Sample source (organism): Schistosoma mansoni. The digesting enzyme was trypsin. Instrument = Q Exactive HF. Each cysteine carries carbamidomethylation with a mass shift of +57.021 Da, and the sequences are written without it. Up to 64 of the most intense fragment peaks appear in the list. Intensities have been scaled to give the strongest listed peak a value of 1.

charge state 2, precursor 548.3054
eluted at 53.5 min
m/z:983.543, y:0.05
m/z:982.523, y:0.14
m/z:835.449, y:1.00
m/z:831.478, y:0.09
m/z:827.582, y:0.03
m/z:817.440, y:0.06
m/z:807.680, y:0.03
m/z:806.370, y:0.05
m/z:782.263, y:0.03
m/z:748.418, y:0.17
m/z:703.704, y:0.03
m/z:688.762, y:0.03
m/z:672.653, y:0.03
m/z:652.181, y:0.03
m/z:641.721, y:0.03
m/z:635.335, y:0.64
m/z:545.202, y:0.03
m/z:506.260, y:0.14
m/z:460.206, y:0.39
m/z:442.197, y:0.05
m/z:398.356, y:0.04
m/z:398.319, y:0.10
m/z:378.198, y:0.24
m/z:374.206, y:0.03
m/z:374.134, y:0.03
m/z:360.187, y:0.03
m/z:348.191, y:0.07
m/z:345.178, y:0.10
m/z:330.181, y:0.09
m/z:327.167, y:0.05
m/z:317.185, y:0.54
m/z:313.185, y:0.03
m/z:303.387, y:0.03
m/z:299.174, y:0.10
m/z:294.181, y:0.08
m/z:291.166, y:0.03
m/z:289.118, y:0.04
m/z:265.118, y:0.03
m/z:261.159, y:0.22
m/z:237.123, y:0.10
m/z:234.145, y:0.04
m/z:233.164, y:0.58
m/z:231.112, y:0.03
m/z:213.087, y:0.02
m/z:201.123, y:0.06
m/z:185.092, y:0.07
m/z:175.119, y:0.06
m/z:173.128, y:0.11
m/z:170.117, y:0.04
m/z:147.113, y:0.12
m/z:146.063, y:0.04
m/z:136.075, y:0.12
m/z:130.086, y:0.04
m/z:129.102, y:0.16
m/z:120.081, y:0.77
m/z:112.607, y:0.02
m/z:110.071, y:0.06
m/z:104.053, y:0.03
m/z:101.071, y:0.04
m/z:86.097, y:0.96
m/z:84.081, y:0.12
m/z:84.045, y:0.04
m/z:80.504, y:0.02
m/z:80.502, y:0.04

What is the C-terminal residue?
K = lysine.

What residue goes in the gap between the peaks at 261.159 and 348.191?
The two peaks differ by 87.032; this matches serine (S), residue mass 87.032.

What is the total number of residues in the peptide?
11 residues.

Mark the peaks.
147.11 is y1+ | 234.15 is y2+ | 291.17 is y3+ | 378.20 is y4+ | 635.34 is y7+ | 748.42 is y8+ | 835.45 is y9+ | 982.52 is y10+ | 261.16 is b2+ | 348.19 is b3+ | 129.10 is y1-H2O+ | 130.09 is y1-NH3+ | 360.19 is y4-H2O+ | 817.44 is y9-H2O+ | 330.18 is b3-H2O+ | 233.16 is a2+ | 173.13 is internal-SI-CO | 201.12 is internal-SI | 345.18 is internal-SISG | 84.08 is imm K-NH3 | 86.10 is imm L/I | 120.08 is imm F

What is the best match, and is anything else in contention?
LFSISGLSGSK
Probability: 99%
Next best: -

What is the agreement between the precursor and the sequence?
Since the calculated m/z is 548.3059, the error works out to -0.8 ppm.

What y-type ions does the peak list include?
y1, y2, y3, y4, y7, y8, y9 and y10.

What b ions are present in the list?
b2 and b3.

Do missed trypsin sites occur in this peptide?
Count: 0.